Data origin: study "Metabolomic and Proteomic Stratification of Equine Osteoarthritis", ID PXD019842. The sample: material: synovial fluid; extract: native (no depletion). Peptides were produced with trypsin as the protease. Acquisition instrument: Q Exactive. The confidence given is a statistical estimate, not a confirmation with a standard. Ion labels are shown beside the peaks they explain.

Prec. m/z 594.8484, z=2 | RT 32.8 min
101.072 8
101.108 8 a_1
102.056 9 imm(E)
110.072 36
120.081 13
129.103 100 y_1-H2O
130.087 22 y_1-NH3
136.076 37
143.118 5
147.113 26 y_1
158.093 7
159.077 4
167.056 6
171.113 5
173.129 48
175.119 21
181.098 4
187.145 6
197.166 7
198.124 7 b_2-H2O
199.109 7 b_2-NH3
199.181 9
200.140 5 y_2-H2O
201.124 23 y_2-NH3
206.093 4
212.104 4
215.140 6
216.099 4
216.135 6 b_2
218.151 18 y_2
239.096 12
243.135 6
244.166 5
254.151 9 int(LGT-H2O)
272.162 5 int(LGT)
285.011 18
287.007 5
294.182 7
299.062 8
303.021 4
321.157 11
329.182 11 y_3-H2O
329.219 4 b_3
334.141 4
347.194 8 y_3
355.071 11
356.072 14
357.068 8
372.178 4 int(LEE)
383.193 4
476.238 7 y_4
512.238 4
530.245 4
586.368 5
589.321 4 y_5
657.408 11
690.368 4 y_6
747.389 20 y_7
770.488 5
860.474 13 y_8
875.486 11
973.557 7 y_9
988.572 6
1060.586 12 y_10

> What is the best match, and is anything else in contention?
{"KSLLGTLEEAK": "confident"}

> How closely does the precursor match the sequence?
Referenced to the computed m/z of 594.8454, the error is +5.1 ppm.